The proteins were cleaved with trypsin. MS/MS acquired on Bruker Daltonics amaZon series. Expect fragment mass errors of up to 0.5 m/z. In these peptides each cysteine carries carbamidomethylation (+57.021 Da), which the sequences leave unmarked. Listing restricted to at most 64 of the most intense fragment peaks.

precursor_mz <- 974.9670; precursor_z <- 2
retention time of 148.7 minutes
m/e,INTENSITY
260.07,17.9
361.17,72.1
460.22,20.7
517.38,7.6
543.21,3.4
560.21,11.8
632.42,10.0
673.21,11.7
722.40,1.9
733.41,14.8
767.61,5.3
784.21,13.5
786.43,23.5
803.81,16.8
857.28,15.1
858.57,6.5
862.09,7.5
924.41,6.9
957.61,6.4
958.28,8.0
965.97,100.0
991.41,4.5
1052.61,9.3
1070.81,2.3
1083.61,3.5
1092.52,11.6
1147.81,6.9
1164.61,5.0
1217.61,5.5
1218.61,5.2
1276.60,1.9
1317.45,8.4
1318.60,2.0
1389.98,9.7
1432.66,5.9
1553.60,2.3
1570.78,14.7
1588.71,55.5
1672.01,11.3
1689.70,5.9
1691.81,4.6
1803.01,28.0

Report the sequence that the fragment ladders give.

The neutral mass is 1947.919 Da for the 2+ precursor at m/z 974.9670.

Reading the y ions from the C-terminus, with water plus a proton (19.018) as the start:
y2 260.07: +241.05 = maybe K/Q + L/I; order not shown
y3 361.17: +101.10 = T
y4 460.22: +99.05 = V
y5 517.38: +57.16 = G
y6 632.42: +115.04 = D
y7 733.41: +100.99 = T
y9 991.41: +258.00 = perhaps E + E
y10 1092.52: +101.11 = T
y12 1276.60: +184.08 = maybe A + L/I, or P + S; order not shown
y13 1389.98: +113.38 = L/I
Subtracting the last y ion from MH+: 558.95 = a gap, not read here

We read the b series from the N-terminus, starting from a proton (1.007):
b? 560.21: +559.20 = a gap, not read here
b? 673.21: +113.00 = L/I
b? 786.43: +113.22 = L/I
b? 857.28: +70.85 = A
b? 958.28: +101.00 = T
b? 1317.45: +359.17 = a gap, not read here
b? 1432.66: +115.21 = D
b? 1588.71: +156.05 = maybe R, or G + V; order not shown
b? 1689.70: +100.99 = T
b? 1803.01: +113.31 = L/I
From the last b ion up to MH+ less water: 127.91 = K/Q

Reading, N- to C-terminus: [559.20]LLAT[258.00]TDGVTL(K/Q) (unresolved stretches are given as masses). Any L could be I.

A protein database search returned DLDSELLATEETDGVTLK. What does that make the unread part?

- DLDSE: calculated 559.213, observed 559.20
- EE: calculated 258.085, observed 258.00
The peptide's calculated mass is 1947.952 Da.

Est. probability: 99%
Identified fragments: y2 = 260.07, y3 = 361.17, y4 = 460.22, y5 = 517.38, y6 = 632.42, y7 = 733.41, y9 = 991.41, y10 = 1092.52, y12 = 1276.60, y13 = 1389.98, y15^2 = 803.81, b5 = 560.21, b6 = 673.21, b7 = 786.43, b8 = 857.28, b9 = 958.28, b12 = 1317.45, b13 = 1432.66, b15 = 1588.71, b16 = 1689.70, b17 = 1803.01, b5-17 = 543.21, b15-18 = 1570.78, precursor-18^2 = 965.97, b12+i = 1318.60